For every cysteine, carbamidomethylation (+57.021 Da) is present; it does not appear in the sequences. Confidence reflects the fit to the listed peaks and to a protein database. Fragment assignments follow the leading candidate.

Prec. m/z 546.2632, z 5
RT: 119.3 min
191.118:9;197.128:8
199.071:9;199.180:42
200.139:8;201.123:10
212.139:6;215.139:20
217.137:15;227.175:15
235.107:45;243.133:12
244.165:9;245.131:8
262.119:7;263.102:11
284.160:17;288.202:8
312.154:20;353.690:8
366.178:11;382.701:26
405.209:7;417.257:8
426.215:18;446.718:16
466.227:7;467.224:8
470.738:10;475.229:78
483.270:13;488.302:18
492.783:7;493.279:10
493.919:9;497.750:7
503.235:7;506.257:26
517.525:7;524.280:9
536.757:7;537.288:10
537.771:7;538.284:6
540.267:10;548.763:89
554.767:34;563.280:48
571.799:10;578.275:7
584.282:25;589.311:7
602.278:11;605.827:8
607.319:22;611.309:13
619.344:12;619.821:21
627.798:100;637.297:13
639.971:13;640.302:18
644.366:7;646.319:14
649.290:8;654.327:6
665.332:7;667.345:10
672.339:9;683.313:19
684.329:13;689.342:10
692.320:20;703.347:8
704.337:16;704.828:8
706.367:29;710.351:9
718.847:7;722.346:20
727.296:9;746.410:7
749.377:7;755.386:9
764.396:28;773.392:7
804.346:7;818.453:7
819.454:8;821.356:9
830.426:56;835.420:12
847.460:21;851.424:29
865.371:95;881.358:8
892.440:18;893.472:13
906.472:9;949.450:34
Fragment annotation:
262.119  int. FGG
353.690  y6++
366.178  y10+++
417.257  y3
446.718  y8++
466.227  y9-H2O++
475.229  y9++
548.763  y10++
584.282  y11++
627.798  y12++
683.313  y13-H2O++
689.342  y6-NH3
692.320  y13++
706.367  y6
949.450  y9
Best candidate: [Acetyl]-M[Oxidation]DLSKPSTQANLESAFGGESMANRK
Chance of being right: 90%
Other possibilities: nothing close
Modified residues: acetylation on the N-terminus and oxidation on M1
Molecular formula: C112H183N33O42S2
Backbone bonds with an ion: 8 of 24
Neutral mass: 2726.280 Da

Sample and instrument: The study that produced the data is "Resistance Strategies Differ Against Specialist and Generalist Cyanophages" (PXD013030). Experimental condition: organism: Synechococcus; treatment: uninfected. Cleavage enzyme: trypsin. MS2 spectra: HCD, acquired on Q Exactive.